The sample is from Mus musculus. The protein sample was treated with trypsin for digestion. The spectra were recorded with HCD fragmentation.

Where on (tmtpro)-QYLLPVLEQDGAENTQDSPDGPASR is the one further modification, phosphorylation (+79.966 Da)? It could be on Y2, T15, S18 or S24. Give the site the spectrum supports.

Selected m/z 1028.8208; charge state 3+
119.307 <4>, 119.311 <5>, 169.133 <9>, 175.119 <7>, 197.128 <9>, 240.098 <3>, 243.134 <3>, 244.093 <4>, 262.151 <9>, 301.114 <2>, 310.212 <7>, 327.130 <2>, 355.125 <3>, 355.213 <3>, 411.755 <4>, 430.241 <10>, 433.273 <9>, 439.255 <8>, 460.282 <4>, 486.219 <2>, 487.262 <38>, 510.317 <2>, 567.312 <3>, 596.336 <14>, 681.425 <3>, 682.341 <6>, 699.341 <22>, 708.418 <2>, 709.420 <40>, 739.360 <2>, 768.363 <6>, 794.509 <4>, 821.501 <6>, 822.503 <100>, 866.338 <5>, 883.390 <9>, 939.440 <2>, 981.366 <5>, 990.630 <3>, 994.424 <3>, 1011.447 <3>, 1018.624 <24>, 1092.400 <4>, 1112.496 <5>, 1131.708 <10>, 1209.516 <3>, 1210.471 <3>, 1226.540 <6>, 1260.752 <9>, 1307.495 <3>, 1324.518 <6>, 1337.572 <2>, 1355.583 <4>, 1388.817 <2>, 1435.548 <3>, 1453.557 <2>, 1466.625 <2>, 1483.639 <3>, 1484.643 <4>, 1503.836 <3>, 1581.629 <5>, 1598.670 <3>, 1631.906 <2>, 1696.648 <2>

The ion evidence from y8 at 866.338 and y9 at 981.366 matches a modified S18 and not a modification on T15. The evidence from y4 at 430.241, y5 at 487.262 and y7 at 699.341 fits S18 and not S24. Localization to S18 is in line with b3 at 709.420, b4 at 822.503 and b6 at 1018.624; localization to Y2 is not. The site of modification is S18; the peptide is (tmtpro)-QYLLPVLEQDGAENTQDS(ph)PDGPASR.

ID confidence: 99%
Peak assignments: 822.503 [b4], 709.420 [b3], 487.262 [y5], 1018.624 [b6], 699.341 [y7], 596.336 [b2], 1131.708 [b7], 430.241 [y4], 883.390 [y9-98], 197.128 [internal PV], 169.133 [internal PV-28], 262.151 [y2], 1260.752 [b8], 433.273 [b1], 439.255 [internal PVLE], 175.119 [y1], 310.212 [internal LPV], 768.363 [y8-98], 1226.540 [y12-98], 682.341 [internal PVLEQD], 1324.518 [y12], 1112.496 [y11-98], 1581.629 [y15], 866.338 [y8], 981.366 [y9], 794.509 [a4], 244.093 [internal QD], 1092.400 [y10-17], 1355.583 [y13-98], 1484.643 [y15-98 M+1], 1598.670 [y16-98], 681.425 [a3], 1210.471 [y11], 1483.639 [y15-98], 243.134 [internal LE], 1503.836 [b10], 990.630 [a6], 567.312 [internal PVLEQ], 1307.495 [y12-17], 1011.447 [y10-98], 1435.548 [y13-18], 1388.817 [b9], 486.219 [internal LEQD], 1696.648 [y16], 1631.906 [b12], 1453.557 [y13], 301.114 [internal QDG]